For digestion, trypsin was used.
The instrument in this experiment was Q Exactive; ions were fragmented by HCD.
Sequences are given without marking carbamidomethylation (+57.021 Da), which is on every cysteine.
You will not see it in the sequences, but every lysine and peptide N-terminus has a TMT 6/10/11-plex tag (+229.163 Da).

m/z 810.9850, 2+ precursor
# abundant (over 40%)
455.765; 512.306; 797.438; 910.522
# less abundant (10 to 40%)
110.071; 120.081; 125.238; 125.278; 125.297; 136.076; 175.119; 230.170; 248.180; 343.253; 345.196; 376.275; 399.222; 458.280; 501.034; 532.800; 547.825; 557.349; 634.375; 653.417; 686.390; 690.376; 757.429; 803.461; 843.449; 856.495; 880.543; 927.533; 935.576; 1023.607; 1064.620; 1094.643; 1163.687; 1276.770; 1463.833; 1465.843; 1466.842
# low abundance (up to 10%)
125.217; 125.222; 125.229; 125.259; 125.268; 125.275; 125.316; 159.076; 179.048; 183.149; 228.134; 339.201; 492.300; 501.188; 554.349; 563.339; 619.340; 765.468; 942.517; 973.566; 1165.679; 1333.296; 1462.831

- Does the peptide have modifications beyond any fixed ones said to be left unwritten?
  Modifications to report: none.

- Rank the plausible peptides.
  DLVEAVAHILGVR
How sure: confident, 99%
Other candidates: nothing close

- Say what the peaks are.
  110.071 -> imm H, 175.119 -> y1, 230.170 -> tag ion, 345.196 -> b1, 399.222 -> int VEAV, 458.280 -> b2, 532.800 -> b8(2+), 557.349 -> b3, 686.390 -> b4, 757.429 -> b5, 765.468 -> y7, 856.495 -> b6, 927.533 -> b7, 935.576 -> y9, 1064.620 -> y10, 1163.687 -> y11, 1276.770 -> y12
Another precursor seems to contribute: LPNVINILQQEVPIQICGR, 3+, precursor 811.80. Ions: 554.349 -> b3, 653.417 -> b4, 843.449 -> y7, 880.543 -> b6, 942.517 -> y8